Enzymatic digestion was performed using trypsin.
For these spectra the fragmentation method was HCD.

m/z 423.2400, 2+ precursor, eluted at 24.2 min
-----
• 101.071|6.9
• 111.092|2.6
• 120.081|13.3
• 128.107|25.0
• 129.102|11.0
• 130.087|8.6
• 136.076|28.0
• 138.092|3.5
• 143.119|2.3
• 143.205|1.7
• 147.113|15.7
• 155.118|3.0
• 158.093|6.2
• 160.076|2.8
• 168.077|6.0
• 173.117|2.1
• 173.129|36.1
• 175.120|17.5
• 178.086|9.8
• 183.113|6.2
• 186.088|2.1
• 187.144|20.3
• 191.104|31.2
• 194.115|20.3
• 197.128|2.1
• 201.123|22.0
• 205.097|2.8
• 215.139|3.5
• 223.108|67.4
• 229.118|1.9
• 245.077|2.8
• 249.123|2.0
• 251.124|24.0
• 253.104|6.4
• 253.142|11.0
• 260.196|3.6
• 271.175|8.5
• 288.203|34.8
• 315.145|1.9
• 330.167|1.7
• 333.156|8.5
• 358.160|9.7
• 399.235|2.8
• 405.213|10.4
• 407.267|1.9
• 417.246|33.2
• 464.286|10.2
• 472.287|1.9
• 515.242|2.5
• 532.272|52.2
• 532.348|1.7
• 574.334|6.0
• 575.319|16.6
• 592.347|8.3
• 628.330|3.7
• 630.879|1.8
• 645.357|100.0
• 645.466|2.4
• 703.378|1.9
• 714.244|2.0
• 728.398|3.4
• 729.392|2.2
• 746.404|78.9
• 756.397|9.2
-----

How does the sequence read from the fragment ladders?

From precursor m/z 423.2400 and charge 2+, the neutral mass comes to 844.465 Da.

Start at 19.018 (water plus a proton) and follow the y series from the C-terminus:
y1 175.120: +156.102 = R
y2 288.203: +113.083 = L/I
y3 417.246: +129.043 = E
y4 532.272: +115.026 = D
y5 645.357: +113.085 = L/I
y6 746.404: +101.047 = T
Delta mass, final y ion to intact peptide (MH+): 99.07 = V

The peptide assignment is VTLDEIR, for which the calculated mass is 844.465 Da. The mass differences alone cannot distinguish L from I.

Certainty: 99%
Peak identities:
y1-NH3	158.09
a2	173.13
y1	175.12
b2-H2O	183.11
internal-TL-CO	187.14
internal-TL-H2O	197.13
b2	201.12
internal-TL	215.14
internal-LD	229.12
internal-DE	245.08
y2-NH3	271.18
y2	288.20
internal-TLD	330.17
internal-LDE	358.16
y3-H2O	399.24
y3	417.25
y4-NH3	515.24
y4	532.27
y5-NH3	628.33
y5	645.36
y6-H2O	728.40
y6	746.40